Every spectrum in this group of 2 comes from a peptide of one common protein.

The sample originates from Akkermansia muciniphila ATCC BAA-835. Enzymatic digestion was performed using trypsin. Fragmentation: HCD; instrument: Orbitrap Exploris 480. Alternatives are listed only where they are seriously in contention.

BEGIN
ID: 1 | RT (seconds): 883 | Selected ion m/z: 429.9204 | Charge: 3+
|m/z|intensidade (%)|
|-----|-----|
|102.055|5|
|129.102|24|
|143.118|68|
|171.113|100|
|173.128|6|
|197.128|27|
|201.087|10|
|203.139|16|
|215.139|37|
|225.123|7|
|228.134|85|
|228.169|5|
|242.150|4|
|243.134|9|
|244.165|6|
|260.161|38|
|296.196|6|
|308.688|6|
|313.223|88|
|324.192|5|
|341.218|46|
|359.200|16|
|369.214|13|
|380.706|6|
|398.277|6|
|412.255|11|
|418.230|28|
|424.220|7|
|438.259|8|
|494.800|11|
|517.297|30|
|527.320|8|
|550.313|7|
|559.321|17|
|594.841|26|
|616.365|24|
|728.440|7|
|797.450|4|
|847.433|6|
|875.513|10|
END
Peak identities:
| m/z | ion |
|---|---|
| 244.165 | y(2) |
| 728.440 | y(6) |
| 875.513 | y(7) |
| 438.259 | y(7) 2+ |
| 494.800 | y(8) 2+ |
| 559.321 | y(9) 2+ |
| 594.841 | y(10) 2+ |
| 171.113 | b(2) |
| 129.102 | y(1)-H2O |
| 550.313 | y(9)-H2O 2+ |
| 143.118 | a(2) |
| 102.055 | immonium E |
Possible sequences:
#1 VAELFEARKPK (near certain, 99%)

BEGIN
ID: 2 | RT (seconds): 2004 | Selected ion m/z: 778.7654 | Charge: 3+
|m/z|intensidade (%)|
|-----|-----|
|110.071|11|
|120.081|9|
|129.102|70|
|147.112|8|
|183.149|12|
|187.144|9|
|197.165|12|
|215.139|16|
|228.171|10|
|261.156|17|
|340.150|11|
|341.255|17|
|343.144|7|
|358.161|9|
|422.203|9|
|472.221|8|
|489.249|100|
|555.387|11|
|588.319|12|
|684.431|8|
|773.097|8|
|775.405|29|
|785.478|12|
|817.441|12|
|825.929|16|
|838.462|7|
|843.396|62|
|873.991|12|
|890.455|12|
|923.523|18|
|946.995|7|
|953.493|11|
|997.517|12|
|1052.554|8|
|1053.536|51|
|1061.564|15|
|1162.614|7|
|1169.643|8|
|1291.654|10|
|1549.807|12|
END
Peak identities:
| m/z | ion |
|---|---|
| 147.112 | y(1) |
| 261.156 | y(2) |
| 489.249 | y(4) |
| 588.319 | y(5) |
| 838.462 | y(7) |
| 953.493 | y(8) |
| 1052.554 | y(9) |
| 1549.807 | y(14) |
| 775.405 | y(14) 2+ |
| 825.929 | y(15) 2+ |
| 890.455 | y(16) 2+ |
| 946.995 | y(17) 2+ |
| 997.517 | y(18) 2+ |
| 228.171 | b(2) |
| 341.255 | b(3) |
| 555.387 | b(5) |
| 684.431 | b(6) |
| 785.478 | b(7) |
| 1169.643 | b(11) |
| 817.441 | b(15) 2+ |
| 873.991 | b(16) 2+ |
| 923.523 | b(17) 2+ |
| 129.102 | y(1)-H2O |
| 472.221 | y(4)-NH3 |
| 187.144 | int(IT-CO) |
| 215.139 | int(IT) |
| 343.144 | int(PMN) |
| 110.071 | immonium H |
Possible sequences:
#1 KVITIETPTGELVDHLVPMNK (near certain, 99%)

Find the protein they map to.
DNA-directed RNA polymerase subunit beta' (rpoC, B2UQY1).

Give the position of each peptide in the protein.
VAELFEARKPK (1131-1141), KVITIETPTGELVDHLVPMNK (1165-1185).

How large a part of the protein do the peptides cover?
Covered: 32 of 1398 residues = 2%.